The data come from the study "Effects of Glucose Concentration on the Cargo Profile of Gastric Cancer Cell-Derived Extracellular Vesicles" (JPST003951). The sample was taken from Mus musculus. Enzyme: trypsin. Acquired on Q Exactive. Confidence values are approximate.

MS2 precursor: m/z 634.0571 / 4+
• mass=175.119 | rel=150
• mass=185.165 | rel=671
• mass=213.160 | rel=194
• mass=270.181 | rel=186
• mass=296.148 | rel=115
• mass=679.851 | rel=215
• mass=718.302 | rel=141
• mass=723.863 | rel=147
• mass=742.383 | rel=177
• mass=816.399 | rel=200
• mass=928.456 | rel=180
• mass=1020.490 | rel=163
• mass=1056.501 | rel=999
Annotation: 175.119 -> y1 | 296.148 -> b5++ | 679.851 -> y10++ | 816.399 -> y12++ | 928.456 -> y14++ | 1020.490 -> y7
Rank 1: LNEHPSSHWSPQLSYFEYRR (90%)
Modifications: none | Chemical formula: C115H161N33O33 | Precursor error: +2.3 ppm | Explained intensity: 29% | Cleavages seen: 6 of 19 | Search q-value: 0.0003 | Protein match: Laminin subunit gamma-2 (Lamc2, Q61092) | Location: 319-338 | Protein's organism: Mus musculus | Stretches of unproven order: L1-P5, S7-H8, W9-S10, P11-L13, S14-R19